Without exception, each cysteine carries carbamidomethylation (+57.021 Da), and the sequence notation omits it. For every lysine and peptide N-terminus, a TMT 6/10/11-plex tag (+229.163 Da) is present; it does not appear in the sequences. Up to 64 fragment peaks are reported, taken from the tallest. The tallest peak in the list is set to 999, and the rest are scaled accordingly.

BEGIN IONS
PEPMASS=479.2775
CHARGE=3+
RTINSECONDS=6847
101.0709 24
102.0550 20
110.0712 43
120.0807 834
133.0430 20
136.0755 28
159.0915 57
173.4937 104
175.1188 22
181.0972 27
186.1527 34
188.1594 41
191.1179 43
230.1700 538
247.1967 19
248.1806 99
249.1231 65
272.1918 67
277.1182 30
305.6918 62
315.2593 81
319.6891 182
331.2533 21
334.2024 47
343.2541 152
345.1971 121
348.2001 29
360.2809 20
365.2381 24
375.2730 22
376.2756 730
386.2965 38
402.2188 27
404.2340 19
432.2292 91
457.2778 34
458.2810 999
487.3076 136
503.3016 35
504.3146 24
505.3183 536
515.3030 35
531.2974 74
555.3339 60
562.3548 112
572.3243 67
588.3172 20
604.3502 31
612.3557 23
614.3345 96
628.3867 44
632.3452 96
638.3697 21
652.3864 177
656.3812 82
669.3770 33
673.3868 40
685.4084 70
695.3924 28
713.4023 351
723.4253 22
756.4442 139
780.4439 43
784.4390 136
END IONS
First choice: LDPTGAFEK
ID confidence: near certain, 99%
Close rivals: none
PTMs: only the fixed ones
Calculated monoisotopic mass: 1434.8124 Da
Precursor mass error: -1.2 ppm
Bonds covered: 8 of 8
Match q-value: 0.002
Order not shown by the fragments: none
Identified fragments:
| m/z | ion |
|---|---|
| 102.06 | E immonium |
| 120.08 | F immonium |
| 230.17 | tag ion |
| 249.12 | internal FE-CO |
| 277.12 | internal FE |
| 315.26 | a1 |
| 343.25 | b1 |
| 376.28 | y1 |
| 458.28 | b2 |
| 487.31 | y2-H2O |
| 505.32 | y2 |
| 555.33 | b3 |
| 628.39 | a4 |
| 638.37 | b4-H2O |
| 652.39 | y3 |
| 656.38 | b4 |
| 685.41 | a5 |
| 695.39 | b5-H2O |
| 713.40 | b5 |
| 723.43 | y4 |
| 756.44 | a6 |
| 780.44 | y5 |
| 784.44 | b6 |

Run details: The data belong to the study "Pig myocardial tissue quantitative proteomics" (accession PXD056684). Sample: Sus scrofa domesticus. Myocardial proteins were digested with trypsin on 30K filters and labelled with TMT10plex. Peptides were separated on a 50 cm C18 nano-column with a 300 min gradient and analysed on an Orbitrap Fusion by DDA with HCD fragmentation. Recorded for this sample: strain: Large White; material: myocardial tissue. Proteins were subjected to digestion with trypsin. Instrument = Orbitrap Fusion; fragmentation = HCD.